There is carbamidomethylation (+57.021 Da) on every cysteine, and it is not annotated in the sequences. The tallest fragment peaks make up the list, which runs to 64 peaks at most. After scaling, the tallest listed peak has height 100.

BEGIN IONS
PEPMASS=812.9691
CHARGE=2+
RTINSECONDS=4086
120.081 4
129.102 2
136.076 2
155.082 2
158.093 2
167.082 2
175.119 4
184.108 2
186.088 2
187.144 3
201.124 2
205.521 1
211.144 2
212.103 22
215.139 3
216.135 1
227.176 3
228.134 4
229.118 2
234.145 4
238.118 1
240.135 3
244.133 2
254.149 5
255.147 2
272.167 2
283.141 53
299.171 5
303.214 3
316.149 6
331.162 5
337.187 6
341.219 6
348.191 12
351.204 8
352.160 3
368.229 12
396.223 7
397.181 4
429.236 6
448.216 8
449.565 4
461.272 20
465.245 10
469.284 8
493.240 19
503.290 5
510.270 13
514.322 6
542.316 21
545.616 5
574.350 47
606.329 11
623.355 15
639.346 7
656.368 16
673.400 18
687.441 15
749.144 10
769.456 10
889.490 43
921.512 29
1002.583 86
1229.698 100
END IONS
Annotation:
234.145 y2+
348.191 y3+
461.272 y4+
574.350 y5+
687.441 y6+
889.490 y8+
1002.583 y9+
1229.698 y11+
212.103 b2+
283.141 b3+
396.223 b4+
510.270 b5+
623.355 b6+
129.102 y1-H2O+
216.135 y2-H2O+
331.162 y3-NH3+
493.240 b5-NH3+
606.329 b6-NH3+
184.108 a2+
255.147 a3+
368.229 a4+
158.093 int NA-CO
186.088 int NA
201.124 int LS
227.176 int IL
228.134 int IN
229.118 int DI
299.171 int NAI
316.149 int LSD
341.219 int INI
429.236 int ILSD
Best match: PNAINILSDILLNSK [near certain]
Modified residues: none | Formula: C72H125N19O23 | Calculated mass: 1623.9196 Da | Error: +2.5 ppm | Intensity explained: 71% | Cleavages seen: 11 of 14 | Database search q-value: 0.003 | Cleavage: one end was not made by the enzyme

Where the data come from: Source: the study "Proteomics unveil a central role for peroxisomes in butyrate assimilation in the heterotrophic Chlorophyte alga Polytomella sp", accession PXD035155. organism=Polytomella sp. SAG 198.80. Sample conditions: strain: SAG 198.80; material: cells; medium: HBP medium with butyrate (1 gC/L); time: exponential growth phase. The digest was prepared with trypsin. Instrument | Q Exactive HF.